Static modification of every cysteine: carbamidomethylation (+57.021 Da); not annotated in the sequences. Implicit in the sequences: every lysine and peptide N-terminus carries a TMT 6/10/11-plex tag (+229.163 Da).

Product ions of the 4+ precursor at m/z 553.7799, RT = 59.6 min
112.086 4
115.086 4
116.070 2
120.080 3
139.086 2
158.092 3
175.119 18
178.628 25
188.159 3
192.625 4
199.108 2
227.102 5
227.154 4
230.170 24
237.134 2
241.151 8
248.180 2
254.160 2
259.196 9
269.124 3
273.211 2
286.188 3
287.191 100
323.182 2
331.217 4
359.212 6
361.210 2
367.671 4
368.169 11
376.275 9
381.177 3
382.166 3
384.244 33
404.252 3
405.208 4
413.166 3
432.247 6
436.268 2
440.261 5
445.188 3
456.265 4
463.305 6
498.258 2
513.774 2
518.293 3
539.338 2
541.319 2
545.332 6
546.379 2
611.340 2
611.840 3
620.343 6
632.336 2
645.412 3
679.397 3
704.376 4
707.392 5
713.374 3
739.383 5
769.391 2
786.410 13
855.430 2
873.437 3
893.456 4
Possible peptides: {"GPPPEADLPRS(ph)PGNLTER": "almost certain"}
Modifications: phosphorylation on S11
Precursor mass error: +0.8 ppm
Cleavages seen: 9 of 17
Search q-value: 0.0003
Protein: Sharpin (SHARPIN, Q9H0F6)
Observed mass: 2211.090 Da
Order not fixed by the main ion series: P3-E5, A6-D7, L8-S11, P12-G13, T16-E17
Peaks accounted for:
m/z 175.119: y1
m/z 405.208: y3
m/z 518.293: y4
m/z 632.336: y5
m/z 786.410: y7
m/z 287.191: b1
m/z 384.244: b2
m/z 707.392: b5
m/z 893.456: b7
m/z 158.092: y1-NH3
m/z 855.430: y8-H3PO4
m/z 611.340: y11-H3PO4(2+)
m/z 704.376: y13-H3PO4(2+)
m/z 259.196: a1
m/z 679.397: a5
m/z 199.108: int PE-CO
m/z 227.102: int PE
m/z 254.160: int PR
m/z 269.124: int PGN
m/z 413.166: int PEAD
m/z 112.086: Imm-R-NH3
m/z 230.170: cleaved tag
m/z 611.840: y11-H3PO4(2+) isotope

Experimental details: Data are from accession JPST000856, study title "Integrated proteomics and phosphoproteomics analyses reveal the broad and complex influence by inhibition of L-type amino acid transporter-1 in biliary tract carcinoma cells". Organism: Homo sapiens. Experimental condition: strain: KKU-100; material: biliary tract cancer cells; extract: IMAC phosphopeptide enrichment. The proteins underwent trypsin digestion. Spectra were acquired on Q Exactive.